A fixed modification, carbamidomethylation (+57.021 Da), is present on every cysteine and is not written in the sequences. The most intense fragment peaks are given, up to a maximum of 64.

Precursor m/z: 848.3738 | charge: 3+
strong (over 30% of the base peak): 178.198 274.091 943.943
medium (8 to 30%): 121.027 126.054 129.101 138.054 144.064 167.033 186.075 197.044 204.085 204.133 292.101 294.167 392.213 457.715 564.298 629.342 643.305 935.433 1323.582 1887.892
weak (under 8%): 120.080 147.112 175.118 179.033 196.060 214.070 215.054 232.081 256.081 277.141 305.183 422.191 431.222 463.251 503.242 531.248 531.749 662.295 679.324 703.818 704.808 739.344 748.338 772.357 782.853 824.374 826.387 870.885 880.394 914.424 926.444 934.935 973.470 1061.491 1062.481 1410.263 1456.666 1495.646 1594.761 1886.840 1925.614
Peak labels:
- y1, 147.112
- y2, 204.133
- y3, 305.183
- y4, 392.213
- y5, 463.251
- y6, 564.298
- y7, 679.324
- y8, 826.387
- y9, 973.470
- y14, 1456.666
- b2, 294.167
- b3, 431.222
- b5, 643.305
- b6, 772.357
- b7²⁺, 422.191
- b8, 914.424
- b8²⁺, 457.715
- b9, 1061.491
- b9²⁺, 531.248
- b11, 1323.582
- b11²⁺, 662.295
- b13, 1495.646
- b13²⁺, 748.338
- b16²⁺, 870.885
- y1-H2O, 129.101
- b2-NH3, 277.141
- b12-H2O²⁺, 703.818
- b13-H2O²⁺, 739.344
- b14-H2O²⁺, 782.853
- ox HexNAc fragment, 138.054
- ox HexNAc fragment, 144.064
- ox HexNAc-H2O, 186.075
- ox HexNAc, 204.085
- ox NeuAc-H2O, 274.091
- ox NeuAc, 292.101
- Y0²⁺, 943.943
- imm(F), 120.080
- b9²⁺ iso1, 531.749
Shortlist:
  HRHPDEAAFFDTASTGK + O-linked sugar of composition HexNAc1Hex1NeuAc1 (+656.228 Da) (site open): 90%
Neutral mass: 2542.100 Da

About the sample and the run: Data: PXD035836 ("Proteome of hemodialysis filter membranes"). Sample species: Homo sapiens. The digestion used trypsin. Fragmentation | HCD.